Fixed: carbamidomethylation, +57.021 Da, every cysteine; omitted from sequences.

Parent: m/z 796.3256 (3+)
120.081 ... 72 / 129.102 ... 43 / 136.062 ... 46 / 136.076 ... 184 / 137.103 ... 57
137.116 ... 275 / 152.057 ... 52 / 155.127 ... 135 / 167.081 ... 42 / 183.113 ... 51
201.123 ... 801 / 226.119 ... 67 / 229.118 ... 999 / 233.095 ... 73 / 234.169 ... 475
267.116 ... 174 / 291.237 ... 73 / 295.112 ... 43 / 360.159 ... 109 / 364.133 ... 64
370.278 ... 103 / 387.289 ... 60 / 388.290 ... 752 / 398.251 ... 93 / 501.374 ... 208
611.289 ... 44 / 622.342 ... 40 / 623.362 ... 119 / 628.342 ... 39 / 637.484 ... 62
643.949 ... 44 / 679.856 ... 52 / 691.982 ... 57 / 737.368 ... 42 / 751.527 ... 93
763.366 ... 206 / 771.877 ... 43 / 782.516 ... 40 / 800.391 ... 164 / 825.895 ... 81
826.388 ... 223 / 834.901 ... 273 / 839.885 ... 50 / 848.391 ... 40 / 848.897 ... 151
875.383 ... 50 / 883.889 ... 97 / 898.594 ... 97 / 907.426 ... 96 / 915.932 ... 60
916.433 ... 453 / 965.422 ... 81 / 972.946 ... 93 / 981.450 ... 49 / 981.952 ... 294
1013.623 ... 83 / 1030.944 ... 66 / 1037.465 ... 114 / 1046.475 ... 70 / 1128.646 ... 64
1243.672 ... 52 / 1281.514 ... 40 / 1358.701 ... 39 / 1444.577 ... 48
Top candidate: VEMYS(ph)GS(ph)DDDDDFNK(+8)LPK(+8)K(+8)
Est. probability: 98%
Not ruled out: n/a
Calculated mass: 2385.9539 Da
Precursor mass error: +0.4 ppm
Source protein: Eukaryotic translation initiation factor 5B (EIF5B, O60841)
Protein's organism: Homo sapiens
Precursor neutral mass: 2385.955 Da
Marked peaks: 155.127 -> y1, 291.237 -> y2, 388.290 -> y3, 501.374 -> y4, 637.484 -> y5, 751.527 -> y6, 898.594 -> y7, 1013.623 -> y8, 1128.646 -> y9, 1243.672 -> y10, 622.342 -> y10^2+, 1358.701 -> y11, 679.856 -> y11^2+, 737.368 -> y12^2+, 229.118 -> b2, 360.159 -> b3, 137.116 -> y1-H2O, 370.278 -> y3-H2O, 771.877 -> y13-H3PO4^2+, 800.391 -> y14-H3PO4^2+, 883.889 -> y15-H3PO4^2+, 965.422 -> y16-H3PO4^2+, 1030.944 -> y17-H3PO4^2+, 201.123 -> a2, 234.169 -> PK(+8) internal, 267.116 -> MY-CO internal, 295.112 -> MY internal, 120.081 -> immonium F, 136.076 -> immonium Y

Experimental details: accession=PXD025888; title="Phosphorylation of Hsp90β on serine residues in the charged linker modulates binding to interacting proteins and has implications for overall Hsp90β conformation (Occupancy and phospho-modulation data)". The origin of the sample is Homo sapiens. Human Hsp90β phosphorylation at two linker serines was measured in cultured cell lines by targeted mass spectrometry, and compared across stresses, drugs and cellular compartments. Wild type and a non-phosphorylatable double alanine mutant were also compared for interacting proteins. Data were collected on Orbitrap Fusion.